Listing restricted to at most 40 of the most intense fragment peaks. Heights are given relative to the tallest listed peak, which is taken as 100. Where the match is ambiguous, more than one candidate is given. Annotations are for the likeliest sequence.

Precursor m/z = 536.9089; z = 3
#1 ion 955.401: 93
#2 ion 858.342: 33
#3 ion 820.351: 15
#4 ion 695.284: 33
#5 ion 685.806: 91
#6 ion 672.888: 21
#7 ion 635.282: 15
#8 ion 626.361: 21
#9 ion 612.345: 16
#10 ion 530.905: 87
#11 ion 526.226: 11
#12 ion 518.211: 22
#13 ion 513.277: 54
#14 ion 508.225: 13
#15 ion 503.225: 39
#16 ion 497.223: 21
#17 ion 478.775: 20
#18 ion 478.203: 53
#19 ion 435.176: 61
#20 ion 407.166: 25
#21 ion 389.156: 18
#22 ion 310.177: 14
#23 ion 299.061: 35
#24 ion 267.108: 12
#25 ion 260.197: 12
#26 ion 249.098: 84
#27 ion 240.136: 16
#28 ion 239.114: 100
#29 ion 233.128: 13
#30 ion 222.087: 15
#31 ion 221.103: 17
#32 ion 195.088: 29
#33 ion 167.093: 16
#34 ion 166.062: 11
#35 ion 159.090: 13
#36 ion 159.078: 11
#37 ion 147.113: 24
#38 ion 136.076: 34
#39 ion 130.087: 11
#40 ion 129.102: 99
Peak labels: y1-H2O = 129.102; y1-NH3 = 130.087; imm. Y = 136.076; y1 = 147.113; internal TG = 159.078; b2-H2O = 221.103; b2 = 239.114; y9++ = 478.203; y14+++ = 503.225; b5 = 526.226; precursor-H2O+++ = 530.905; y12++ = 635.282; y13++ = 685.806; y7 = 695.284; y8 = 858.342; y9 = 955.401
Sequence: THTGEKPYVCGECGK
Reliability: 99%
Chemical formula: C67H105N19O23S2 | Precursor mass error: -1.5 ppm | Bond coverage: 8 of 14 | Source protein: Zinc finger protein 615 (ZNF615, Q8N8J6) | Organism: Homo sapiens | Neutral mass: 1607.705 Da | Order taken from the database: G4-E5, V9-G14

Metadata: Sample origin: Homo sapiens. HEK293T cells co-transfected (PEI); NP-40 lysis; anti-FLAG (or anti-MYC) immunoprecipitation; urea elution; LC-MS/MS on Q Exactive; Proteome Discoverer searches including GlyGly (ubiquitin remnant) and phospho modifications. Experimental condition: strain: HEK293T; material: cells; genotype: FLAG-KAP1 overexpression. Protease: trypsin. Instrument = Q Exactive; fragmentation = HCD.